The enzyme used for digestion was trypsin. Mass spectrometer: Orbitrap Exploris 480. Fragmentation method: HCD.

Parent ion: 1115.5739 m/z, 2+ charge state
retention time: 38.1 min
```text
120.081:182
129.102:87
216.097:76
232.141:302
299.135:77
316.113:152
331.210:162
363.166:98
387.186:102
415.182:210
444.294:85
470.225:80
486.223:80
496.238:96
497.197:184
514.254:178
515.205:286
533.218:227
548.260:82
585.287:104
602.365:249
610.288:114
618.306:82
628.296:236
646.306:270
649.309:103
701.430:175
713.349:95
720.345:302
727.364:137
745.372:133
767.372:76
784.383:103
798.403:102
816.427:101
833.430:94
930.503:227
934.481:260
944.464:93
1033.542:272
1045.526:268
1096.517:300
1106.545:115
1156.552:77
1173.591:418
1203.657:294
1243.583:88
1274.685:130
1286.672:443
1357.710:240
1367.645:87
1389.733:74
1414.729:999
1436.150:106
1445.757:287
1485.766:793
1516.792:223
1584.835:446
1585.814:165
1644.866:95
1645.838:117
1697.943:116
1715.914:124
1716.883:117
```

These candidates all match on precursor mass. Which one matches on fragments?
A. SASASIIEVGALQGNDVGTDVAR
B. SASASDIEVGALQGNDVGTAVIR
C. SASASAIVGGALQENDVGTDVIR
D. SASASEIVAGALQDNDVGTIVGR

D. Matched b and y ions stand at 0 for A, 0 for B, 0 for C and 17 for D.

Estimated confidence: very strong
What each peak is:
y14	1414.729
y15	1485.766
y16	1584.835
y12	1286.672
y11	1173.591
y2	232.141
b6-18	515.205
b7	646.306
y10	1045.526
y6	602.365
y13	1357.710
b7-18	628.296
y9	930.503
b6	533.218
y7	701.430
y3	331.210
b8-18	727.364
b8	745.372
b9-18	798.403
b11	944.464
y4	444.294
a7	618.306
b4-18	299.135
y11-17	1156.552
Likely also present: EADVVAQAGNAGIVTIATNMAGR/2 at m/z 1115.07, with b3 316.113, b4 415.182, b5 514.254, y5 548.260, b6 585.287, y6 649.309, b7 713.349, y7 720.345, b8 784.383, y8 833.430, y9 934.481, y10 1033.542, y12 1203.657, y13 1274.685, y15 1445.757, y16 1516.792